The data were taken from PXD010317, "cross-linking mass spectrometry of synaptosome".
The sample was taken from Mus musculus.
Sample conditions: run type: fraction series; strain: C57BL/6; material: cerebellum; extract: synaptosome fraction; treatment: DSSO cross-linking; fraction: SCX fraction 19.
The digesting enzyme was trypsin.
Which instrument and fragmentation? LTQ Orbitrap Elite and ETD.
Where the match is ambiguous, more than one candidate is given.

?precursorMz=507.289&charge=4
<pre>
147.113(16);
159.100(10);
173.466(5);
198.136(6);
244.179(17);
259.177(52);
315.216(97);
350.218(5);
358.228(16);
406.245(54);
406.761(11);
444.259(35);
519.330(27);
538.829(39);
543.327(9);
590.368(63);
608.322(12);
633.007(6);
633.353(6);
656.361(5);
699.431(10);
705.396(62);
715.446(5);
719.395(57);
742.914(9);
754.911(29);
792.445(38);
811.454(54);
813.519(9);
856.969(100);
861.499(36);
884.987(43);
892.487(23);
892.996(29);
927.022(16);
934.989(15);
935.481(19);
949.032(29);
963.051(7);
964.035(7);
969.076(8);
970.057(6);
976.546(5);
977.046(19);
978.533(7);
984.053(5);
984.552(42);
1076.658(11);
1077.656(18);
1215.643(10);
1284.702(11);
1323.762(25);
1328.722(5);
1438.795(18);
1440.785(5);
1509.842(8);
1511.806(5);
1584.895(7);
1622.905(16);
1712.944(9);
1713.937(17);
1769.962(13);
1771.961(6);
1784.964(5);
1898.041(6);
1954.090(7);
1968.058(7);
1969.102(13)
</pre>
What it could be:
* LQFIADRC[+57.0215]PPLRVEALK (secure, 99%)
PTMs: carbamidomethylation on C8 | Chemical formula: C91H152N26O24S | Calculated monoisotopic mass: 2025.1194 Da | Taxon: Mus musculus
Interpreted peaks:
147.113 y1
244.179 z2
259.177 c2
315.216 z3
350.218 z6²⁺
406.245 c3
406.761 z7²⁺
444.259 z4
519.330 c4
543.327 z5
590.368 c5
608.322 c10²⁺
699.431 z6
705.396 c6
715.446 y6
719.395 z12²⁺
742.914 c12²⁺
754.911 z13²⁺
792.445 c13²⁺
811.454 z14²⁺
813.519 z7+H
856.969 c14²⁺
861.499 c7
884.987 z15²⁺
892.487 c15²⁺
892.996 c15²⁺+i
949.032 c16²⁺
1215.643 c10
1323.762 z11+H
1328.722 c11
1438.795 z12+H
1622.905 z14+H
1712.944 c14
1713.937 c14+i
1898.041 z16+H